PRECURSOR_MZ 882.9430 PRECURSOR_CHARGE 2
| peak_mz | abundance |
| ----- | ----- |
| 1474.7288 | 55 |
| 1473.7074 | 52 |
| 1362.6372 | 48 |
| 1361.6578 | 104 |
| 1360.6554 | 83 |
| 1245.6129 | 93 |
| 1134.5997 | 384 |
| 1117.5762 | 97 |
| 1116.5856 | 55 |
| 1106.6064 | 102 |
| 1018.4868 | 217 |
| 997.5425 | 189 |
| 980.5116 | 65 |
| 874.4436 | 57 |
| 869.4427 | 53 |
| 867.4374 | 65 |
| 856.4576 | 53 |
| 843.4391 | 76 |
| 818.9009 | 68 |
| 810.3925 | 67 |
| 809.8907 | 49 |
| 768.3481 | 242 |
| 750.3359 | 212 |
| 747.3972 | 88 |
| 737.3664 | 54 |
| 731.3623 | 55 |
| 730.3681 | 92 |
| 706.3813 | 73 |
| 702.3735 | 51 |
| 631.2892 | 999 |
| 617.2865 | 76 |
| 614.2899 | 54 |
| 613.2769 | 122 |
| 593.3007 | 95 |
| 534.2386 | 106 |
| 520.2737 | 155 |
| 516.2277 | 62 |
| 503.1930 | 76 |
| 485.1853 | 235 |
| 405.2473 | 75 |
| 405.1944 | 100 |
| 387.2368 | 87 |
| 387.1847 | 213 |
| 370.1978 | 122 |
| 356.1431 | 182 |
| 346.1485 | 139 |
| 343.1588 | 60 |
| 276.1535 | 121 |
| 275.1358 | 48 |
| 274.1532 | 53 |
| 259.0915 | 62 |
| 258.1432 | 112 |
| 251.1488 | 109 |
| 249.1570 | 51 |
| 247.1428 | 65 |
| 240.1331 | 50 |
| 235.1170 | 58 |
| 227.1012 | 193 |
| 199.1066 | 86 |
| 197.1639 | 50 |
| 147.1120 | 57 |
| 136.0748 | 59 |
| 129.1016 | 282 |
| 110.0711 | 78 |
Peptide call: KYLDNIHLHPEEEK (high, 99%)
Mods: none
Chemical formula: C79H121N21O25
Matched intensity: 83%
Source protein: UBX domain-containing protein 6 (UBXN6, Q9BZV1)
Species: Homo sapiens
Residues whose order the peaks leave open: N5-I6, H7-L8
Fragment assignments: 110.0711 Imm-H | 129.1016 y1-H2O | 136.0748 Imm-Y | 147.1120 y1 | 199.1066 PE-CO internal | 227.1012 PE internal | 235.1170 HP internal | 251.1488 IH internal | 258.1432 y2-H2O | 259.0915 EE internal | 274.1532 b2-H2O | 275.1358 b2-NH3 | 276.1535 y2 | 343.1588 LDN internal | 356.1431 PEE internal | 387.1847 y3-H2O | 387.2368 b3-H2O | 405.1944 y3 | 405.2473 b3 | 485.1853 PEEE internal | 516.2277 y4-H2O | 520.2737 b4 | 534.2386 y4 | 613.2769 y5-H2O | 617.2865 b5-NH3 | 631.2892 y5 | 730.3681 b6-NH3 | 737.3664 y12++ | 747.3972 b6 | 750.3359 y6-H2O | 768.3481 y6 | 809.8907 b13++ | 810.3925 y13-NH3++ | 818.9009 y13++ | 867.4374 b7-NH3 | 980.5116 b8-NH3 | 997.5425 b8 | 1018.4868 y8 | 1106.6064 a9 | 1116.5856 b9-H2O | 1117.5762 b9-NH3 | 1134.5997 b9 | 1245.6129 y10 | 1360.6554 y11 | 1361.6578 y11 13C

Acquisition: Origin (species): Homo sapiens. The technique used to fragment the peptides was HCD.